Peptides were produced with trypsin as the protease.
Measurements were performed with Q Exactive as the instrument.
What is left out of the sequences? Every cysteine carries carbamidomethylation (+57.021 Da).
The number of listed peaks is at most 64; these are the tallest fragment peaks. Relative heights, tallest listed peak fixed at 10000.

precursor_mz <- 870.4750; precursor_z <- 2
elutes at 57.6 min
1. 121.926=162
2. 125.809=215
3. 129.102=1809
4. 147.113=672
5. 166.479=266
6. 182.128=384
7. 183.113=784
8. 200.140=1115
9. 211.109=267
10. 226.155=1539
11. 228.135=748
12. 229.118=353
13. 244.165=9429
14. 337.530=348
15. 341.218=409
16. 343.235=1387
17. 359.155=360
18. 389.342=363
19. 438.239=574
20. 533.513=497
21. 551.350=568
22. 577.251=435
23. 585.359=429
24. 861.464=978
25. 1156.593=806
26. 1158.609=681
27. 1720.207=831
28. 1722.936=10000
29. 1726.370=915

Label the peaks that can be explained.
y(1)-H2O = 129.102, y(1) = 147.113, a(2) = 200.140, b(2)-NH3 = 211.109, y(2)-H2O = 226.155, b(2) = 228.135, LD internal = 229.118, y(2) = 244.165, b(3) = 341.218, y(3) = 343.235, DKD internal = 359.155, b(4)-H2O = 438.239, y(5) = 585.359, p-H2O++ = 861.464

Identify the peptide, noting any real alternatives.
QVLDKDEVDILEVPK - 99%

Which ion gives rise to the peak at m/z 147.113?
m/z 147.113 is identified as y(1), representing the last residue (K), charge 1+.

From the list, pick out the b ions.
b2 and b3.

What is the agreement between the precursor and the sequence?
Computed m/z 870.4749, giving +0.1 ppm error.